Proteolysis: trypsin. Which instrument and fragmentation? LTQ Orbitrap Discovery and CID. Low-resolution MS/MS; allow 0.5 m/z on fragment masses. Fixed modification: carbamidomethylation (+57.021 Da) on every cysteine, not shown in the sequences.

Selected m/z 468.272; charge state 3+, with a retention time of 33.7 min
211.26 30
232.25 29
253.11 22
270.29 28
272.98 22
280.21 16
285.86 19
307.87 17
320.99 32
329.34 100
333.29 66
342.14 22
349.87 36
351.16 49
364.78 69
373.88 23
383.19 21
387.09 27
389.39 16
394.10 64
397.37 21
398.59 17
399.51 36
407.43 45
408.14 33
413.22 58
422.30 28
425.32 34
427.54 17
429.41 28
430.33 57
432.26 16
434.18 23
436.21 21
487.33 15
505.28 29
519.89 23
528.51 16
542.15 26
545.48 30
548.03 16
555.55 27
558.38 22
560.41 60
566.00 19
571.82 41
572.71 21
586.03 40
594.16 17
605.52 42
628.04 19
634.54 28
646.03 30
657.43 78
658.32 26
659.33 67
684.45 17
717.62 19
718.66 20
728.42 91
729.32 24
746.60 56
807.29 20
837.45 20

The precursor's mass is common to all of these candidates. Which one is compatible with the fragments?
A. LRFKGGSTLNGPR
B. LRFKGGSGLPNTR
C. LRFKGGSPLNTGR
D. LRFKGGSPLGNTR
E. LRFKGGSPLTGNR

Option C: LRFKGGSPLNTGR. Number of matched b and y ions: 10 for A, 10 for B, 15 for C, 12 for D and 12 for E.

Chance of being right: 99%
Fragment ions: 329.34 y6^2, 657.43 y6, 333.29 y3, 560.41 y5, 746.60 b7, 545.48 b4, 232.25 y2, 422.30 b8^2, 270.29 b2, 658.32 y6+i, 373.88 b7^2, 389.39 a3